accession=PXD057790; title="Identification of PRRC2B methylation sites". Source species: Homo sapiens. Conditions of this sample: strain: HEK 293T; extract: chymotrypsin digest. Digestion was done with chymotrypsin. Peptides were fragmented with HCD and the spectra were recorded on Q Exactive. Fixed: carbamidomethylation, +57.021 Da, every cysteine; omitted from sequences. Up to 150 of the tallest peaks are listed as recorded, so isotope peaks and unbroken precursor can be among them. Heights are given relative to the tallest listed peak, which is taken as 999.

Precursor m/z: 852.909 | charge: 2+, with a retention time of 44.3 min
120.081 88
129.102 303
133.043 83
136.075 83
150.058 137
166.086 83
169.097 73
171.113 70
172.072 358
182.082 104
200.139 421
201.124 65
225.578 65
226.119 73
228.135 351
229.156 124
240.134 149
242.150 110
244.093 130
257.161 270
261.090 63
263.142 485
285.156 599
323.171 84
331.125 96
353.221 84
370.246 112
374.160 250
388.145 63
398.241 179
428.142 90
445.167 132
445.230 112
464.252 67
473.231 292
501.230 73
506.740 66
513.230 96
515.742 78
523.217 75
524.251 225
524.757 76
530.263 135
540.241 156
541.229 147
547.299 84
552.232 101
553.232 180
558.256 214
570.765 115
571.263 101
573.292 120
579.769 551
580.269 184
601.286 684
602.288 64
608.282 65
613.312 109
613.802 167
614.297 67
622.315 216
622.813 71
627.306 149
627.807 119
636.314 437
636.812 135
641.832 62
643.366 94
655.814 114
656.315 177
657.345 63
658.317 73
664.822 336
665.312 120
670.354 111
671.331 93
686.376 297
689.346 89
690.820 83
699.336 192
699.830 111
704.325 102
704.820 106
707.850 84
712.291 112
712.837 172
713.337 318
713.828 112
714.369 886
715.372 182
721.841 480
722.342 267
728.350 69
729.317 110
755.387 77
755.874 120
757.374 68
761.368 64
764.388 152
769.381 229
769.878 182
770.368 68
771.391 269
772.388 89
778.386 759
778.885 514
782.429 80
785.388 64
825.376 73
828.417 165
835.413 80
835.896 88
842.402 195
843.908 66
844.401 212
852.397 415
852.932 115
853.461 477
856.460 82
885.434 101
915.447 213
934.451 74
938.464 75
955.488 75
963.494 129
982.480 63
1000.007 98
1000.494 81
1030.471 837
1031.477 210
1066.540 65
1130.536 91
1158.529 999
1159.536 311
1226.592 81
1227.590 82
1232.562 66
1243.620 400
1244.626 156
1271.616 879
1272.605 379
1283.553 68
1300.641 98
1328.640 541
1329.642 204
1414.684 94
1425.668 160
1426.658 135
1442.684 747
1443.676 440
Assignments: [(133.043, "imm C(cam)"), (150.058, "y1"), (171.113, "int(LG)"), (172.072, "int(GN)"), (200.139, "int(VQ-CO)"), (228.135, "int(VQ)"), (242.150, "int(QL)"), (244.093, "int(DQ)"), (263.142, "y2"), (285.156, "int(LGN)"), (331.125, "int(SDQ)"), (374.160, "b3"), (388.145, "int(GSDQ)"), (398.241, "int(VQLG)"), (473.231, "b4"), (506.740, "b10-H2O^2"), (515.742, "b10^2"), (530.263, "y5-NH3"), (570.765, "b11-H2O^2"), (571.263, "b11-H2O^2 M+1"), (573.292, "a5"), (579.769, "b11^2"), (580.269, "b11^2 M+1"), (601.286, "b5"), (602.288, "b5 M+1"), (627.306, "b12-H2O^2"), (627.807, "b12-H2O^2 M+1"), (636.314, "b12^2"), (636.812, "b12^2 M+1"), (655.814, "b13-H2O^2"), (656.315, "b13-NH3^2"), (658.317, "y6-NH3"), (664.822, "b13^2"), (686.376, "a6"), (712.837, "b14-H2O^2"), (713.337, "b14-NH3^2"), (714.369, "b6"), (715.372, "b6 M+1"), (721.841, "b14^2"), (722.342, "b14^2 M+1"), (769.381, "b15-H2O^2"), (769.878, "b15-H2O^2 M+1"), (771.391, "b7"), (772.388, "b7 M+1"), (778.386, "b15^2"), (778.885, "b15^2 M+1"), (828.417, "b8"), (843.908, "precursor-H2O^2"), (844.401, "precursor-NH3^2"), (915.447, "b9"), (1030.471, "b10"), (1031.477, "b10 M+1"), (1130.536, "a11"), (1158.529, "b11"), (1159.536, "b11 M+1"), (1243.620, "a12"), (1244.626, "a12 M+1"), (1271.616, "b12"), (1300.641, "a13"), (1328.640, "b13"), (1329.642, "b13 M+1"), (1414.684, "a14"), (1425.668, "b14-NH3"), (1442.684, "b14"), (1443.676, "b14 M+1")]
Leading candidate: GCRVQLGGSDQLGNIM (99%)
PTMs: only the fixed ones | Elemental formula: C68H117N23O24S2 | Matched intensity: 66% | Bonds covered: 13 of 15 | Protein: Tyrosine--tRNA ligase, mitochondrial (YARS2, Q9Y2Z4) | Location: 237-252 | Precursor neutral mass: 1703.803 Da | Termini: one end was not made by the enzyme | Order not fixed by the main ion series: G1-R3